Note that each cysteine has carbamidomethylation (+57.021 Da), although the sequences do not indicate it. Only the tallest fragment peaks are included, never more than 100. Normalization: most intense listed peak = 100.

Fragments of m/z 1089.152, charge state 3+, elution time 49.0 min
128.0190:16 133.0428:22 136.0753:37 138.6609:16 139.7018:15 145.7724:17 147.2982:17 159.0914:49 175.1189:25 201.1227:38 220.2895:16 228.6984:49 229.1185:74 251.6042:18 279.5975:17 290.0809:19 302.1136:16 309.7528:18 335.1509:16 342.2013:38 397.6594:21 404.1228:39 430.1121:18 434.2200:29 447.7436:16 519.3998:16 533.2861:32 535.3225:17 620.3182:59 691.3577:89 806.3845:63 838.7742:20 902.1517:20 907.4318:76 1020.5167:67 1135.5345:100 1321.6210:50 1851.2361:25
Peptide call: VEIYYNGQWGTVCENMWDLTDASVVCR
Estimated confidence: 99%
Mods: only the fixed ones | Matched intensity: 73% | Bond coverage: 13 of 26 | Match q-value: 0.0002 | Precursor neutral mass: 3264.434 Da
Ions assigned: 133.0428: immonium C(cam), 136.0753: immonium Y, 159.0914: immonium W, 175.1189: y1+, 201.1227: a2+, 229.1185: b2+, 290.0809: int(CE), 302.1136: int(WD), 335.1509: y2+, 342.2013: b3+, 404.1228: int(CEN), 434.2200: y3+, 533.2861: y4+, 620.3182: y5+, 691.3577: y6+, 806.3845: y7+, 907.4318: y8+, 1020.5167: y9+, 1135.5345: y10+, 1321.6210: y11+

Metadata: Cleavage enzyme: trypsin. The spectra were recorded on Q Exactive.